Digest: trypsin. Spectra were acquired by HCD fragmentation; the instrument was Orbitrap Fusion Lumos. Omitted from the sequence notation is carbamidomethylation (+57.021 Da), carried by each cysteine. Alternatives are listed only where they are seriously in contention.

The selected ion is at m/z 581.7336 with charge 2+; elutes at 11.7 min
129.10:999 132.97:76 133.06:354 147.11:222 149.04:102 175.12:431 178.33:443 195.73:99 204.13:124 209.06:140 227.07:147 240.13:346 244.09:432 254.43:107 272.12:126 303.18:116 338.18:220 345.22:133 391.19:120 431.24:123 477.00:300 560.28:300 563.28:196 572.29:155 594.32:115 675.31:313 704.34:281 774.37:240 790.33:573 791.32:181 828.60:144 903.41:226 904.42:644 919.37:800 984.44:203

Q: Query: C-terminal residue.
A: R, that is, arginine.

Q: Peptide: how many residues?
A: Length: 9 residues.

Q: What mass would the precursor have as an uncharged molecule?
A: The calculation (m/z − 1.00728) × 2 returns 1161.453 Da.

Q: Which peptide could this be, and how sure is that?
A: DQEDDEQQR 99%

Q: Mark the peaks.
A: 175.12 = y1 | 303.18 = y2 | 431.24 = y3 | 560.28 = y4 | 675.31 = y5 | 790.33 = y6 | 919.37 = y7 | 244.09 = b2 | 227.07 = b2-NH3

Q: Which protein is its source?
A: Rab GTPase-binding effector protein 1 (RABEP1, Q15276), residues 320 to 328.

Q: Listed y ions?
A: y1, y2, y3, y4, y5, y6 and y7.